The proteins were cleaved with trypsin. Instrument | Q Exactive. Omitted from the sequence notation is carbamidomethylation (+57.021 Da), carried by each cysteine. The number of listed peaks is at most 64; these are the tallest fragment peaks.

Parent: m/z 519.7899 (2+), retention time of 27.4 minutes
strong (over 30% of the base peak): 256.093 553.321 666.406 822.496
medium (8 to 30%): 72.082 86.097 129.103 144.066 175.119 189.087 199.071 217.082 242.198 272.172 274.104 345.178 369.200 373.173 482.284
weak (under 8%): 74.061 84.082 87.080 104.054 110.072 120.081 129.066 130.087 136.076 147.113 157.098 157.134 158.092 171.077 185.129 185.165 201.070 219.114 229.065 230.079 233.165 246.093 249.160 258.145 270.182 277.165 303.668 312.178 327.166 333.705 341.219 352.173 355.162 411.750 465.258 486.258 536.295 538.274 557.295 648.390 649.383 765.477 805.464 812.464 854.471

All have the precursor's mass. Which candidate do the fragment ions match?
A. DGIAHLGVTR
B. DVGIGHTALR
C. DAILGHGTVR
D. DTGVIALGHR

Option D. Compare the matched b and y ions: 1 for A, 1 for B, 1 for C and 16 for D.

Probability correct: 99%
Peak labels:
175.12,y1 +R
312.18,y2 +H
369.20,y3 +G
482.28,y4 +L
553.32,y5 +A
277.17,y5^2+
666.41,y6 +I
333.71,y6^2+
765.48,y7 +V
822.50,y8 +G
411.75,y8^2+
217.08,b2 +DT
274.10,b3 +G
373.17,b4 +V
486.26,b5 +I
557.30,b6 +A
158.09,y1-NH3
352.17,y3-NH3
465.26,y4-NH3
536.30,y5-NH3
649.38,y6-NH3
805.46,y8-NH3
199.07,b2-H2O
256.09,b3-H2O
355.16,b4-H2O
189.09,a2
345.18,a4
129.10,int. GV-CO
157.10,int. GV
157.13,int. IA-CO
185.13,int. IA
258.15,int. TGV
270.18,int. GVI
341.22,int. GVIA
72.08,imm. V
74.06,imm. T
86.10,imm. L/I
110.07,imm. H